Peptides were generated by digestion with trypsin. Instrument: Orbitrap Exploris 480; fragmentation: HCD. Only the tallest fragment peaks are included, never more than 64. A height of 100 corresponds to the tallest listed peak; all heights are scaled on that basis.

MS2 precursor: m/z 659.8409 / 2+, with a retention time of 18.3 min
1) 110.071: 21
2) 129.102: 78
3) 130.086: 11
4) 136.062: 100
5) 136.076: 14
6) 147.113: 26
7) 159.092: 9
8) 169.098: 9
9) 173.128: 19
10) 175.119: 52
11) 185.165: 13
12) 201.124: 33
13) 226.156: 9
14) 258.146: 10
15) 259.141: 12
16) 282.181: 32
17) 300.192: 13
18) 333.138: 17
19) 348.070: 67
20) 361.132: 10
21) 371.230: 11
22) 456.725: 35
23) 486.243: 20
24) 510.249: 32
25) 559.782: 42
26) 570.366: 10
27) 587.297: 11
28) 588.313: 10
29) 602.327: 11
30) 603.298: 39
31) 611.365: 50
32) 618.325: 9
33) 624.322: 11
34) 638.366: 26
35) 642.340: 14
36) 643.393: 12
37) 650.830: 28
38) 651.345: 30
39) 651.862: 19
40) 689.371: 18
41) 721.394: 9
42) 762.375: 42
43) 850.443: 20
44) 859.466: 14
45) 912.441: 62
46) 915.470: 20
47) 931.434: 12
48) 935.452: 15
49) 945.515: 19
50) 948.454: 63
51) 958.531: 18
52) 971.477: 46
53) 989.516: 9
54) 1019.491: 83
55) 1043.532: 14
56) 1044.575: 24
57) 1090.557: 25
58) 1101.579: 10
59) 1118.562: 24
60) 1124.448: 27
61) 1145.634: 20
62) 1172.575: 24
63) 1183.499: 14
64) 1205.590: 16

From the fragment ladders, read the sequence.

The uncharged mass of the precursor at m/z 659.8409 (2+) is 1317.667 Da.

y ladder, read from the C-terminal end, beginning with water plus a proton (19.018):
y1 147.113: +128.095 = K
y? 762.375: +615.262 = an open gap
y? 948.454: +186.079 = W
y? 1019.491: +71.037 = A
y? 1118.562: +99.071 = V
y? 1205.590: +87.028 = S
What remains between the final y ion and the whole peptide (MH+)? 113.08 = L/I

The b series goes from the N-terminus, and its starting value is a proton (1.007):
b2 201.124: +200.117 = perhaps L/I + S, or T + V (order unknown)
b3 300.192: +99.068 = V
b4 371.230: +71.038 = A
b? 915.470: +544.240 = an open gap
b? 1043.532: +128.062 = Q
b? 1172.575: +129.043 = E
From the last b ion to the whole peptide (MH+ - H2O): 128.09 = K

Between the cleavages of b 915.470 and y 762.375, by the precursor mass: 358.16 = an open gap

The steps fix LSVAW<gap 358.16>QEK, where a mass stands for residues that they leave open. Mass does not tell L from I, so L stands for either.

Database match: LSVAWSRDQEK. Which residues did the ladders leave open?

358.16 Da is SRD, whose residues add up to 358.160.
The whole peptide comes to 1317.668 Da, against 1317.667 measured.

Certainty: 0.99
What each peak is: 129.10 = y1-H2O, 130.09 = y1-NH3, 147.11 = y1, 159.09 = immonium W, 173.13 = a2, 201.12 = b2, 258.15 = y2-H2O, 282.18 = b3-H2O, 300.19 = b3, 371.23 = b4, 510.25 = y8++, 559.78 = y9++, 603.30 = y10++, 650.83 = prec-H2O++, 762.38 = y6, 915.47 = b8, 931.43 = y7-NH3, 948.45 = y7, 1019.49 = y8, 1043.53 = b9, 1118.56 = y9, 1172.58 = b10, 1205.59 = y10